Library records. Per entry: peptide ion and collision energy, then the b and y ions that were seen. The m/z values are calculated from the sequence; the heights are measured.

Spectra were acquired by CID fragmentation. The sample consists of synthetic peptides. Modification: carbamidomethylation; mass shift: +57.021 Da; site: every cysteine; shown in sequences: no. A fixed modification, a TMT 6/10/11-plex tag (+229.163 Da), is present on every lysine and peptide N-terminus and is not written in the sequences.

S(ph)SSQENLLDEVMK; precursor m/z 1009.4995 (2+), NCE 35
• mass=376.28 | height=74 | annotation=y1
• mass=397.17 | height=8 | annotation=b1
• mass=507.32 | height=27 | annotation=y2
• mass=538.81 | height=5 | annotation=y7++
• mass=571.23 | height=8 | annotation=b3
• mass=595.84 | height=3 | annotation=y8++
• mass=606.38 | height=37 | annotation=y3
• mass=660.36 | height=5 | annotation=y9++
• mass=699.29 | height=10 | annotation=b4
• mass=724.39 | height=6 | annotation=y10++
• mass=735.43 | height=100 | annotation=y4
• mass=767.90 | height=47 | annotation=y11++
• mass=811.42 | height=3 | annotation=y12++
• mass=828.33 | height=27 | annotation=b5
• mass=850.45 | height=39 | annotation=y5
• mass=942.38 | height=53 | annotation=b6
• mass=963.54 | height=53 | annotation=y6
• mass=1055.46 | height=18 | annotation=b7
• mass=1076.62 | height=16 | annotation=y7
• mass=1168.54 | height=21 | annotation=b8
• mass=1190.67 | height=44 | annotation=y8
• mass=1283.57 | height=40 | annotation=b9
• mass=1319.71 | height=23 | annotation=y9
• mass=1412.61 | height=10 | annotation=b10
• mass=1447.77 | height=6 | annotation=y10
• mass=1511.68 | height=10 | annotation=b11
• mass=1534.80 | height=8 | annotation=y11
• mass=1621.83 | height=16 | annotation=y12
• mass=1642.72 | height=13 | annotation=b12

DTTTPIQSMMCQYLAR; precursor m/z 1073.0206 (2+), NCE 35
• mass=345.20 | height=10 | annotation=b1
• mass=446.24 | height=7 | annotation=b2
• mass=522.30 | height=2 | annotation=y4
• mass=536.74 | height=1 | annotation=y8++
• mass=547.29 | height=15 | annotation=b3
• mass=648.34 | height=32 | annotation=b4
• mass=650.36 | height=4 | annotation=y5
• mass=700.83 | height=1 | annotation=y11++
• mass=745.39 | height=2 | annotation=b5
• mass=749.35 | height=1 | annotation=y12++
• mass=799.88 | height=2 | annotation=y13++
• mass=810.39 | height=8 | annotation=y6
• mass=858.48 | height=15 | annotation=b6
• mass=900.93 | height=2 | annotation=y15++
• mass=941.43 | height=14 | annotation=y7
• mass=986.54 | height=15 | annotation=b7
• mass=1159.51 | height=23 | annotation=y9
• mass=1204.61 | height=8 | annotation=b9
• mass=1287.56 | height=19 | annotation=y10
• mass=1335.65 | height=7 | annotation=b10
• mass=1400.65 | height=4 | annotation=y11
• mass=1495.68 | height=3 | annotation=b11
• mass=1497.70 | height=100 | annotation=y12
• mass=1598.75 | height=15 | annotation=y13
• mass=1623.74 | height=2 | annotation=b12
• mass=1699.80 | height=10 | annotation=y14
• mass=1786.80 | height=3 | annotation=b13
• mass=1800.84 | height=15 | annotation=y15
• mass=1899.89 | height=3 | annotation=b14
• mass=1970.92 | height=5 | annotation=b15

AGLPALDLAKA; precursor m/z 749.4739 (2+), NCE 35
• mass=301.21 | height=13 | annotation=b1
• mass=358.23 | height=34 | annotation=b2
• mass=447.31 | height=12 | annotation=y2
• mass=471.31 | height=58 | annotation=b3
• mass=514.32 | height=1 | annotation=y8++
• mass=518.35 | height=10 | annotation=y3
• mass=568.37 | height=2 | annotation=b4
• mass=631.43 | height=53 | annotation=y4
• mass=639.40 | height=10 | annotation=b5
• mass=704.95 | height=26 | annotation=b10++
• mass=752.49 | height=5 | annotation=b6
• mass=859.55 | height=8 | annotation=y6
• mass=867.51 | height=45 | annotation=b7
• mass=930.58 | height=5 | annotation=y7
• mass=980.60 | height=7 | annotation=b8
• mass=1027.63 | height=100 | annotation=y8
• mass=1051.63 | height=9 | annotation=b9
• mass=1140.72 | height=3 | annotation=y9
• mass=1197.74 | height=12 | annotation=y10

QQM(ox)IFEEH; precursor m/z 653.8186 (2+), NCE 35
• mass=285.12 | height=13 | annotation=y2
• mass=358.23 | height=3 | annotation=b1
• mass=414.16 | height=8 | annotation=y3
• mass=486.29 | height=8 | annotation=b2
• mass=561.23 | height=18 | annotation=y4
• mass=633.32 | height=16 | annotation=b3
• mass=674.31 | height=3 | annotation=y5
• mass=746.41 | height=40 | annotation=b4
• mass=821.35 | height=3 | annotation=y6
• mass=893.48 | height=30 | annotation=b5
• mass=949.41 | height=1 | annotation=y7
• mass=1022.52 | height=55 | annotation=b6
• mass=1151.56 | height=100 | annotation=b7

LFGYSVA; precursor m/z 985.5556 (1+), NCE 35
• mass=343.25 | height=15 | annotation=b1
• mass=490.32 | height=25 | annotation=b2
• mass=547.34 | height=28 | annotation=b3
• mass=643.31 | height=3 | annotation=y6
• mass=710.41 | height=70 | annotation=b4
• mass=797.44 | height=100 | annotation=b5
• mass=896.51 | height=89 | annotation=b6

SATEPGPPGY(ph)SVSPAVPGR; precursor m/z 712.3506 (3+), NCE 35
• mass=298.68 | height=5 | annotation=y6++
• mass=329.19 | height=98 | annotation=y3
• mass=342.20 | height=5 | annotation=y7++
• mass=388.24 | height=2 | annotation=b2
• mass=428.26 | height=7 | annotation=y4
• mass=435.25 | height=2 | annotation=y9++
• mass=489.29 | height=5 | annotation=b3
• mass=499.30 | height=2 | annotation=y5
• mass=556.76 | height=2 | annotation=y10++
• mass=585.27 | height=5 | annotation=y11++
• mass=596.35 | height=36 | annotation=y6
• mass=618.33 | height=100 | annotation=b4
• mass=633.80 | height=25 | annotation=y12++
• mass=682.32 | height=41 | annotation=y13++
• mass=683.38 | height=50 | annotation=y7
• mass=759.36 | height=100 | annotation=y15++
• mass=772.40 | height=20 | annotation=b6
• mass=782.45 | height=2 | annotation=y8
• mass=823.88 | height=5 | annotation=y16++
• mass=869.48 | height=16 | annotation=y9
• mass=1266.59 | height=7 | annotation=y12
• mass=1452.66 | height=11 | annotation=b12
• mass=1539.69 | height=14 | annotation=b13

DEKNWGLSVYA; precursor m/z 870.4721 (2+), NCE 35
• mass=474.24 | height=9 | annotation=b2
• mass=552.30 | height=6 | annotation=y5
• mass=594.82 | height=21 | annotation=b6++
• mass=651.37 | height=31 | annotation=b7++
• mass=694.88 | height=58 | annotation=b8++
• mass=744.42 | height=100 | annotation=b9++
• mass=795.40 | height=1 | annotation=y7
• mass=825.95 | height=33 | annotation=b10++
• mass=831.50 | height=4 | annotation=b3
• mass=945.54 | height=10 | annotation=b4
• mass=1131.62 | height=7 | annotation=b5
• mass=1188.64 | height=6 | annotation=b6
• mass=1266.70 | height=5 | annotation=y9
• mass=1301.73 | height=7 | annotation=b7
• mass=1388.76 | height=4 | annotation=b8
• mass=1395.75 | height=7 | annotation=y10
• mass=1487.83 | height=2 | annotation=b9

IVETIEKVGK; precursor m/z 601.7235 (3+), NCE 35
• mass=188.64 | height=3 | annotation=y1++
• mass=343.25 | height=42 | annotation=b1
• mass=376.28 | height=10 | annotation=y1
• mass=433.30 | height=59 | annotation=y2
• mass=442.32 | height=23 | annotation=b2
• mass=445.32 | height=84 | annotation=y4++
• mass=509.84 | height=31 | annotation=y5++
• mass=532.37 | height=37 | annotation=y3
• mass=566.38 | height=19 | annotation=y6++
• mass=571.37 | height=28 | annotation=b3
• mass=616.90 | height=43 | annotation=y7++
• mass=636.40 | height=65 | annotation=b7++
• mass=672.41 | height=40 | annotation=b4
• mass=681.42 | height=37 | annotation=y8++
• mass=685.94 | height=62 | annotation=b8++
• mass=714.45 | height=9 | annotation=b9++
• mass=730.96 | height=100 | annotation=y9++
• mass=785.50 | height=10 | annotation=b5
• mass=889.62 | height=6 | annotation=y4
• mass=914.54 | height=28 | annotation=b6
• mass=1018.67 | height=6 | annotation=y5
• mass=1131.75 | height=1 | annotation=y6
• mass=1232.80 | height=3 | annotation=y7
• mass=1271.80 | height=2 | annotation=b7
• mass=1370.87 | height=1 | annotation=b8

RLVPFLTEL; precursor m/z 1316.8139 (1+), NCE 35
• mass=386.27 | height=5 | annotation=b1
• mass=499.36 | height=6 | annotation=b2
• mass=598.42 | height=16 | annotation=b3
• mass=695.48 | height=1 | annotation=b4
• mass=719.40 | height=10 | annotation=y6
• mass=818.47 | height=2 | annotation=y7
• mass=842.54 | height=7 | annotation=b5
• mass=931.55 | height=1 | annotation=y8
• mass=955.63 | height=8 | annotation=b6
• mass=1056.68 | height=11 | annotation=b7
• mass=1185.72 | height=100 | annotation=b8

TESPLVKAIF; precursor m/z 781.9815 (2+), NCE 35
• mass=331.22 | height=5 | annotation=b1
• mass=460.26 | height=19 | annotation=b2
• mass=547.29 | height=14 | annotation=b3
• mass=607.38 | height=46 | annotation=b7++
• mass=642.90 | height=68 | annotation=b8++
• mass=644.35 | height=2 | annotation=b4
• mass=699.44 | height=100 | annotation=b9++
• mass=707.47 | height=15 | annotation=y4
• mass=757.43 | height=8 | annotation=b5
• mass=806.53 | height=4 | annotation=y5
• mass=856.50 | height=11 | annotation=b6
• mass=919.62 | height=2 | annotation=y6
• mass=1016.67 | height=22 | annotation=y7
• mass=1103.70 | height=19 | annotation=y8
• mass=1232.75 | height=7 | annotation=y9

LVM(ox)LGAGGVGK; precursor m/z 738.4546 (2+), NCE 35
• mass=343.25 | height=70 | annotation=b1
• mass=359.23 | height=26 | annotation=y6++
• mass=376.28 | height=47 | annotation=y1
• mass=433.30 | height=64 | annotation=y2
• mass=442.32 | height=77 | annotation=b2
• mass=517.80 | height=3 | annotation=y9++
• mass=532.37 | height=21 | annotation=y3
• mass=567.33 | height=7 | annotation=y10++
• mass=589.39 | height=72 | annotation=y4
• mass=646.41 | height=83 | annotation=y5
• mass=702.44 | height=47 | annotation=b4
• mass=717.45 | height=61 | annotation=y6
• mass=759.46 | height=24 | annotation=b5
• mass=774.47 | height=100 | annotation=y7
• mass=830.50 | height=37 | annotation=b6
• mass=887.55 | height=64 | annotation=y8
• mass=944.54 | height=12 | annotation=b8
• mass=1034.59 | height=46 | annotation=y9
• mass=1043.61 | height=33 | annotation=b9
• mass=1100.63 | height=24 | annotation=b10
• mass=1133.66 | height=46 | annotation=y10

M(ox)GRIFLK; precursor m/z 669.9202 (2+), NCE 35
• mass=352.21 | height=1 | annotation=b4++
• mass=375.26 | height=5 | annotation=y4++
• mass=376.28 | height=100 | annotation=y1
• mass=377.21 | height=20 | annotation=b1
• mass=425.74 | height=2 | annotation=b5++
• mass=434.23 | height=2 | annotation=b2
• mass=453.31 | height=6 | annotation=y5++
• mass=481.82 | height=30 | annotation=y6++
• mass=482.29 | height=30 | annotation=b6++
• mass=489.36 | height=37 | annotation=y2
• mass=590.33 | height=42 | annotation=b3
• mass=636.43 | height=83 | annotation=y3
• mass=703.41 | height=7 | annotation=b4
• mass=749.51 | height=59 | annotation=y4
• mass=850.48 | height=16 | annotation=b5
• mass=905.61 | height=2 | annotation=y5
• mass=962.63 | height=28 | annotation=y6
• mass=963.56 | height=59 | annotation=b6

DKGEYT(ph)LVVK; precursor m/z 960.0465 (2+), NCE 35
• mass=345.20 | height=14 | annotation=b1
• mass=376.28 | height=63 | annotation=y1
• mass=475.34 | height=57 | annotation=y2
• mass=516.29 | height=1 | annotation=y6++
• mass=526.29 | height=2 | annotation=b5++
• mass=574.41 | height=26 | annotation=y3
• mass=616.80 | height=6 | annotation=b6++
• mass=673.34 | height=5 | annotation=b7++
• mass=687.50 | height=100 | annotation=y4
• mass=702.46 | height=16 | annotation=b2
• mass=722.88 | height=5 | annotation=b8++
• mass=759.48 | height=8 | annotation=b3
• mass=772.41 | height=82 | annotation=b9++
• mass=787.95 | height=82 | annotation=y9++
• mass=868.51 | height=6 | annotation=y5
• mass=888.52 | height=41 | annotation=b4
• mass=1031.57 | height=7 | annotation=y6
• mass=1051.58 | height=15 | annotation=b5
• mass=1217.64 | height=8 | annotation=y8
• mass=1232.60 | height=1 | annotation=b6
• mass=1345.68 | height=4 | annotation=b7
• mass=1444.75 | height=33 | annotation=b8
• mass=1543.82 | height=23 | annotation=b9
• mass=1574.90 | height=14 | annotation=y9

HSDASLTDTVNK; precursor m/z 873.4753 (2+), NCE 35
• mass=367.23 | height=16 | annotation=b1
• mass=376.28 | height=13 | annotation=y1
• mass=454.26 | height=9 | annotation=b2
• mass=471.25 | height=2 | annotation=b7++
• mass=490.32 | height=20 | annotation=y2
• mass=569.29 | height=100 | annotation=b3
• mass=589.39 | height=9 | annotation=y3
• mass=640.33 | height=12 | annotation=b4
• mass=646.85 | height=3 | annotation=y10++
• mass=690.43 | height=82 | annotation=y4
• mass=727.36 | height=11 | annotation=b5
• mass=805.46 | height=16 | annotation=y5
• mass=840.44 | height=17 | annotation=b6
• mass=906.51 | height=22 | annotation=y6
• mass=941.49 | height=6 | annotation=b7
• mass=1019.59 | height=12 | annotation=y7
• mass=1056.52 | height=65 | annotation=b8
• mass=1106.63 | height=18 | annotation=y8
• mass=1157.56 | height=4 | annotation=b9
• mass=1177.66 | height=87 | annotation=y9
• mass=1256.63 | height=8 | annotation=b10
• mass=1292.69 | height=11 | annotation=y10
• mass=1370.67 | height=9 | annotation=b11
• mass=1379.72 | height=24 | annotation=y11